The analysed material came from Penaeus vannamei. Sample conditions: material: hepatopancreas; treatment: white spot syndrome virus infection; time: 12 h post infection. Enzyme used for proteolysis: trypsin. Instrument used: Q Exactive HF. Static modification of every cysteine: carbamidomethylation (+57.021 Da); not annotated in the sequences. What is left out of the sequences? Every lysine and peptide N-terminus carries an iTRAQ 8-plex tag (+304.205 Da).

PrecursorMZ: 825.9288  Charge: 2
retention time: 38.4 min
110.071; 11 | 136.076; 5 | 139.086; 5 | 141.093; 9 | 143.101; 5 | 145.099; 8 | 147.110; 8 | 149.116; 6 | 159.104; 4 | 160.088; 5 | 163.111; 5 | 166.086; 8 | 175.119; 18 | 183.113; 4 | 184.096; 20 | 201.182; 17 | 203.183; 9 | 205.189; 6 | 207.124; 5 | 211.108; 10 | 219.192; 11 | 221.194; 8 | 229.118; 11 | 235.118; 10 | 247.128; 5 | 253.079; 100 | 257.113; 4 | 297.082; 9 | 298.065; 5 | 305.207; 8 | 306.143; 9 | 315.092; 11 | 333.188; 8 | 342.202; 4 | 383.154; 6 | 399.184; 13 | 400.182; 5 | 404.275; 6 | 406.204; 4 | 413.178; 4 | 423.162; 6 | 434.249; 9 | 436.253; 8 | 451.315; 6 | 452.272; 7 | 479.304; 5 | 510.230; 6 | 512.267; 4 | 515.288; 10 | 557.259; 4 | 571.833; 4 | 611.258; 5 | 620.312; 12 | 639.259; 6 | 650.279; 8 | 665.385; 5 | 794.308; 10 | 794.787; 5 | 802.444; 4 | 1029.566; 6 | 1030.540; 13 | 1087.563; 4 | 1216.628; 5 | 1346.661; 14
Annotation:
* 175.12 = y1 +R
* 1087.56 = y10
* 436.25 = b1 +M
Sequence: MQCGPVSLEAVR, 0.90
Mods: only the fixed ones; Monoisotopic mass: 1649.8536 Da; Precursor mass error: -6.4 ppm; Matched intensity: 5%; Bond coverage: 3 of 11; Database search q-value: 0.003; Source protein: Putative hemocyte protein-glutamine gamma-glutamyltransferase (C7M84_020447, A0A3R7PCW4); Residues: 456-467; Species: Penaeus vannamei